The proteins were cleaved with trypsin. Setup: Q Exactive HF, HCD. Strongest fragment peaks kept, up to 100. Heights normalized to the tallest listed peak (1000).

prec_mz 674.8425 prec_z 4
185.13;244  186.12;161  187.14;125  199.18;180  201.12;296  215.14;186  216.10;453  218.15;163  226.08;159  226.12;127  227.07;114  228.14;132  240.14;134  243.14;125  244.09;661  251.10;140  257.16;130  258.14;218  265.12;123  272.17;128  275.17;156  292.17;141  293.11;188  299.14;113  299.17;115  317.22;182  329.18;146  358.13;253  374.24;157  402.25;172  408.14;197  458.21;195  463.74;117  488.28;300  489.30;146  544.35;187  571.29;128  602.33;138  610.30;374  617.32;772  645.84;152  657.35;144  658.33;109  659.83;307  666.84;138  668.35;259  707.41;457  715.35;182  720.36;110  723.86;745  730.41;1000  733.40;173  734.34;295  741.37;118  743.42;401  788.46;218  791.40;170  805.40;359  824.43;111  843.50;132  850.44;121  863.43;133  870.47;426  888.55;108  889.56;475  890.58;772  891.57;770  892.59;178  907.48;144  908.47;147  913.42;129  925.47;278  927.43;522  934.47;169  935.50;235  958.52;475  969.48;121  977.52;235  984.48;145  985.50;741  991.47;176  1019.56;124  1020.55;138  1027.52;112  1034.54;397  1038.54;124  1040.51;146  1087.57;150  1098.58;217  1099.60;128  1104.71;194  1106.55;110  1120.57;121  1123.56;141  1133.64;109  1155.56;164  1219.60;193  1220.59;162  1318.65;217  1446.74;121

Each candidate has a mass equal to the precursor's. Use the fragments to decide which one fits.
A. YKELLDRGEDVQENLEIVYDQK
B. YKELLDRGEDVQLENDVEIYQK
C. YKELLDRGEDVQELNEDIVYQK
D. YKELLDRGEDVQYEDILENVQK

The peptide is YKELLDRGEDVQYEDILENVQK (D). Number of matched b and y ions: 9 for A, 8 for B, 8 for C and 18 for D.

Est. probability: 99%
Peak assignments: 730.41 (y6), 617.32 (y5), 723.86 (b12^2), 927.43 (b15^2), 958.52 (y8), 610.30 (b10^2), 805.40 (b13^2), 659.83 (b11^2), 488.28 (y4), 258.14 (y2-NH3), 1318.65 (b11), 408.14 (internal YED), 1219.60 (b10), 715.35 (b12-NH3^2), 374.24 (y3), 275.17 (y2), 1087.57 (y9), 1040.51 (b17^2), 292.17 (b2), 843.50 (y7), 257.16 (y2-H2O), 1446.74 (b12)